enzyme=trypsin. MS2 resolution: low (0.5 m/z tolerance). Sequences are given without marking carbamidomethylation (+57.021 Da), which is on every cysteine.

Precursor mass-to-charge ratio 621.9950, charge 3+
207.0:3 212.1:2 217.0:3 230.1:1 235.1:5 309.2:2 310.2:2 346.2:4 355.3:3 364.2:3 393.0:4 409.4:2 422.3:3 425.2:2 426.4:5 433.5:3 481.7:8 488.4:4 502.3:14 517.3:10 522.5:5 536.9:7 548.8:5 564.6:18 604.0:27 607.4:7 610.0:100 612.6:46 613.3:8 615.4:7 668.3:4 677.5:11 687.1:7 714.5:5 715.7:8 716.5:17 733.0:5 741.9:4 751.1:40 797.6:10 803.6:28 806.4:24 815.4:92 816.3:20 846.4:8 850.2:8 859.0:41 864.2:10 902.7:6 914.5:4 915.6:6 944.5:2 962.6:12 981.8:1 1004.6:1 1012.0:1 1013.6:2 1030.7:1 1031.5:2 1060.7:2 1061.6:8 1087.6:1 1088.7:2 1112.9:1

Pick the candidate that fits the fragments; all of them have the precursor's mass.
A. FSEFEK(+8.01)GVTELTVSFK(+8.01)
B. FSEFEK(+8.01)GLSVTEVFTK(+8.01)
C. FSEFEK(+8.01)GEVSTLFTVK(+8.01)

It is C, FSEFEK(+8.01)GEVSTLFTVK(+8.01).

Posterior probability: 0.99
Peak annotations:
| m/z | ion |
|---|---|
| 235.1 | b2 |
| 346.2 | b3-H2O |
| 355.3 | y3 |
| 364.2 | b3 |
| 481.7 | b8++ |
| 502.3 | y4 |
| 604.0 | y11-H2O++ |
| 612.6 | y11++ |
| 615.4 | y5 |
| 677.5 | y12++ |
| 716.5 | y6 |
| 751.1 | y13++ |
| 803.6 | y7 |
| 815.4 | y14++ |
| 850.2 | y15-H2O++ |
| 859.0 | y15++ |
| 902.7 | y8 |
| 962.6 | b8 |
| 1013.6 | y9-H2O |
| 1061.6 | b9 |
| 1088.7 | y10 |